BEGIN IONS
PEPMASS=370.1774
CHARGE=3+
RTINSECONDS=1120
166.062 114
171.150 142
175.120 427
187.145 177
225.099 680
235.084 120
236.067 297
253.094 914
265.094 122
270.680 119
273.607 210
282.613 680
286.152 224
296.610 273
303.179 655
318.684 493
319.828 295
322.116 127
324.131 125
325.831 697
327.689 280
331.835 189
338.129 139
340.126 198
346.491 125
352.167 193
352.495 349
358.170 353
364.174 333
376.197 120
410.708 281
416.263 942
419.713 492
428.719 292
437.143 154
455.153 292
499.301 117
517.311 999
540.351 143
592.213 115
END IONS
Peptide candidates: {"DHSDHTLQR": "99%"}
Matched intensity: 66%; Cleavages seen: 8 of 8; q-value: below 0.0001; Observed mass: 1107.510 Da; Termini: one end was not made by the enzyme; Order taken from the database: none
Interpreted peaks: {"175.120": "y1", "303.179": "y2", "416.263": "y3", "517.311": "y4", "327.689": "y5^2+", "428.719": "y7^2+", "331.835": "y8^3+", "253.094": "b2", "340.126": "b3", "455.153": "b4", "592.213": "b5", "296.610": "b5^2+", "286.152": "y2-NH3", "499.301": "y4-H2O", "318.684": "y5-H2O^2+", "376.197": "y6-H2O^2+", "419.713": "y7-H2O^2+", "235.084": "b2-H2O", "322.116": "b3-H2O", "437.143": "b4-H2O", "338.129": "b6-H2O^2+", "225.099": "a2", "364.174": "parent-H2O^3+"}

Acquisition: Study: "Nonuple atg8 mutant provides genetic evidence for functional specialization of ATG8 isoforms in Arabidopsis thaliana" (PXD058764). In terms of species, the sample is from Arabidopsis thaliana. Sample conditions: strain: Col-0; material: seedlings, 7-day-old; extract: streptavidin pull-down of biotinylated proteins, on-bead trypsin digest. The protein sample was treated with trypsin for digestion. Instrument: Orbitrap Exploris 480 (fragmentation by HCD).